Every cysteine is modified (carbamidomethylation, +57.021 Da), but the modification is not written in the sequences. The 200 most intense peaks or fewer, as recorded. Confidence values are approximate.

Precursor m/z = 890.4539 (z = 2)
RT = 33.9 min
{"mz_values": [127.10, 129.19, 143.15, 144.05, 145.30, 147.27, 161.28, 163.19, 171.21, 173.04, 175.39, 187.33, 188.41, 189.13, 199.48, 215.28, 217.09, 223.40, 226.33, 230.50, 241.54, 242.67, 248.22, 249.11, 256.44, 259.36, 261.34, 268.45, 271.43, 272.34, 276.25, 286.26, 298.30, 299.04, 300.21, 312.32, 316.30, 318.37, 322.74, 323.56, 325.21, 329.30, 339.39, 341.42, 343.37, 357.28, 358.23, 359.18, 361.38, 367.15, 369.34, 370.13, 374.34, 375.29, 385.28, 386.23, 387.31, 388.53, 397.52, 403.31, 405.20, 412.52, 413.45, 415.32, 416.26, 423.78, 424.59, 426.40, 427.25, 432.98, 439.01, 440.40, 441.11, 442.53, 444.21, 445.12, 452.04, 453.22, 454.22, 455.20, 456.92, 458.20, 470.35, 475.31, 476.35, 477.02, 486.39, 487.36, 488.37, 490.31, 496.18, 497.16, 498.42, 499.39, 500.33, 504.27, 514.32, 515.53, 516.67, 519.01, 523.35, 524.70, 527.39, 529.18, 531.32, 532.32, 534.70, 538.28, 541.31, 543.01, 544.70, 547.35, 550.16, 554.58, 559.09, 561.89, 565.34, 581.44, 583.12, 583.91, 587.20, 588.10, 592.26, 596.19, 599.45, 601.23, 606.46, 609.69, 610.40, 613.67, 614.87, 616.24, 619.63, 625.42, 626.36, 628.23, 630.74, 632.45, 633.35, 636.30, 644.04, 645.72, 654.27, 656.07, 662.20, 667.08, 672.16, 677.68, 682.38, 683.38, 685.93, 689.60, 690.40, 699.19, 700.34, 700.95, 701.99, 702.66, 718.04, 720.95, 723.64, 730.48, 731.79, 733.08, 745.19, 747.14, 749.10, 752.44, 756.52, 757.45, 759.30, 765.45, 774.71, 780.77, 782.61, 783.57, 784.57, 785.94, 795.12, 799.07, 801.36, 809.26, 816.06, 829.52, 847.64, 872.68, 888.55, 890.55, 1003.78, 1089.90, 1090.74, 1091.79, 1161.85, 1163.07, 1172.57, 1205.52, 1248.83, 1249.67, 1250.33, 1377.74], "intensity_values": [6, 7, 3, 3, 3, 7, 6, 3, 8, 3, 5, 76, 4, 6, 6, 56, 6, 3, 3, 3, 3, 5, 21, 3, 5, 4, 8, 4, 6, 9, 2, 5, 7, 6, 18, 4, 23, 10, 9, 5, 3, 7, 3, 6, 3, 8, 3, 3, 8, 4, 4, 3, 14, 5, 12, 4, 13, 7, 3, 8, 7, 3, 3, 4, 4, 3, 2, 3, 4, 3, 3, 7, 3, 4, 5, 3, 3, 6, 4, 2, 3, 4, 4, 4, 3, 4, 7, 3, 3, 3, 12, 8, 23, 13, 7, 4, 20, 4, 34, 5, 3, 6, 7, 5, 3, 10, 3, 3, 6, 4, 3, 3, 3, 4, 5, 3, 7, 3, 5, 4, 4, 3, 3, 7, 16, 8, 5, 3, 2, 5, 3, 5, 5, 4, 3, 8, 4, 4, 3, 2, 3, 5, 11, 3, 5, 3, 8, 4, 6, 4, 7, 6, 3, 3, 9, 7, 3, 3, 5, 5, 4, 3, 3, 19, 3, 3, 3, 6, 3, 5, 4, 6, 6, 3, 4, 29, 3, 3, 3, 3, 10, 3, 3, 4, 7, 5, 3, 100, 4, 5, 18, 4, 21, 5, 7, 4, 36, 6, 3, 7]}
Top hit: TITSESASTTTTTHITK
Conf.: high, 99%
Mods: none
Theoretical neutral mass: 1778.8898 Da
Precursor mass error: +1.9 ppm
Explained intensity: 32%
Cleavages seen: 11 of 16
From protein: Band 4.1-like protein 2 (Epb41l2, O70318)
Location: 910-926
Species: Mus musculus
Neutral mass: 1778.893 Da
Matched peaks: y1-H2O 129.19 | y1 147.27 | a2 187.33 | b2 215.28 | y2 248.22 | b3-H2O 298.30 | b3 316.30 | y3-H2O 343.37 | y3 361.38 | b4-H2O 385.28 | b4-H2O+i 386.23 | b4 403.31 | y4 498.42 | b5-H2O 514.32 | b5 532.32 | y5 599.45 | y13(2+) 689.60 | y14(2+) 733.08 | y7-H2O or y15(2+) 783.57 | y10 1090.74 | y10+i 1091.79 | y11 1161.85 | y12 1248.83 | y12+i 1249.67 | y13 1377.74

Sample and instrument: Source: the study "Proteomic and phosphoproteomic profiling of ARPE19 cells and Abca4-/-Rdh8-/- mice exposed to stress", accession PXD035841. Species listed for the study: Homo sapiens and Mus musculus. Recorded for this sample: genotype: Abca4-/-Rdh8-/- double knockout; material: retina. Digestion of the proteins employed trypsin. Run on Orbitrap Fusion Lumos, fragmented with HCD. Low-resolution MS/MS; allow 0.5 m/z on fragment masses.